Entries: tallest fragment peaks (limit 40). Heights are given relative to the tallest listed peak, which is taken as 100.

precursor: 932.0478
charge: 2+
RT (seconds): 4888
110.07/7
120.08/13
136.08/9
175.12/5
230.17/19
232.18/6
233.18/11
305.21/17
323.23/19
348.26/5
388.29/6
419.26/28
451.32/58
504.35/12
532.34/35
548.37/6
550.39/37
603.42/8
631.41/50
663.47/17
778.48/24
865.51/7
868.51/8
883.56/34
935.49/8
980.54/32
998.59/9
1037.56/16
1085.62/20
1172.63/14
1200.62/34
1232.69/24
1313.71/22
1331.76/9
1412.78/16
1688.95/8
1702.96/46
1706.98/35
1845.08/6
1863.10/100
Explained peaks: 451.32 y(1), 550.39 y(2), 663.47 y(3), 883.56 y(5), 998.59 y(6), 1085.62 y(7), 1232.69 y(8), 1331.76 y(9), 419.26 b(1), 532.34 b(2), 631.41 b(3), 778.48 b(4), 865.51 b(5), 980.54 b(6), 1037.56 b(7), 1200.62 b(8), 1313.71 b(9), 1412.78 b(10), 504.35 a(2), 603.42 a(3), 1172.63 a(8), 1863.10 precursor, 120.08 imm(F), 136.08 imm(Y), 305.21 whole tag
Call: [TMTpro]-NLVFSDGYIVK[TMTpro]
How sure: 99%
Modified residues: a TMTpro tag on the N-terminus and a TMTpro tag on K11 | Theoretical neutral mass: 1862.0799 Da | Mass error: +0.6 ppm | Intensity explained: 77% | Bonds covered: 10 of 10 | Taxon: Rattus norvegicus

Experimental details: This one is from Rattus norvegicus. Experimental condition: material: hippocampus; time: aged (70 weeks old at start); tmt mix: ethanol gavage and water gavage rats; fraction: 12. The proteins had been digested by trypsin. Note that the instrument was Q Exactive HF.